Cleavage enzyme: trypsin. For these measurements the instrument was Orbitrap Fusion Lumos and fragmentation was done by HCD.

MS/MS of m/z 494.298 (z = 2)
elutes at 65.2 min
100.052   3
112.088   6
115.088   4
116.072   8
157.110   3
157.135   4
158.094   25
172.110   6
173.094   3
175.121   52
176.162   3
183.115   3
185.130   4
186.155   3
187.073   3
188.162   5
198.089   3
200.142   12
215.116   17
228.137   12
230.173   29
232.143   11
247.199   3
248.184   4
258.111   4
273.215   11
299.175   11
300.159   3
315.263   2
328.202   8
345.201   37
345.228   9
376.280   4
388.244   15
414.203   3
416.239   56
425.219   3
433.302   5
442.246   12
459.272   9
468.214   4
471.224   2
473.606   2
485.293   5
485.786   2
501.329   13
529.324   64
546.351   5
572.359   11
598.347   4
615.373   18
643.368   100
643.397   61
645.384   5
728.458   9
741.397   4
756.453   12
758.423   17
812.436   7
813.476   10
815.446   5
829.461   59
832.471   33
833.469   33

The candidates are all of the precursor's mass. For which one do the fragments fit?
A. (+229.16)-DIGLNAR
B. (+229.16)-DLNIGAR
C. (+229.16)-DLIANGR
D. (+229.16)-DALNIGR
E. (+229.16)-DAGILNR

The answer is (+229.16)-DALNIGR, option D.

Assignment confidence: 99%
Peak assignments: 643.368 b4; 529.324 b3; 643.397 y6; 416.239 b2; 175.121 y1; 345.201 b1; 230.173 cleaved tag; 158.094 y1-NH3; 615.373 a4; 215.116 y2-NH3; 388.244 a2; 501.329 a3; 442.246 y4-NH3; 756.453 b5; 228.137 int(LN); 200.142 int(LN-CO); 299.175 int(ALN); 232.143 y2; 572.359 y5; 813.476 b6; 728.458 a5; 345.228 y3; 459.272 y4; 328.202 y3-NH3; 112.088 imm R-NH3; 485.293 p-H2O^2; 185.130 int(AL); 157.135 int(AL-CO); 157.110 y1-H2O; 485.786 p-NH3^2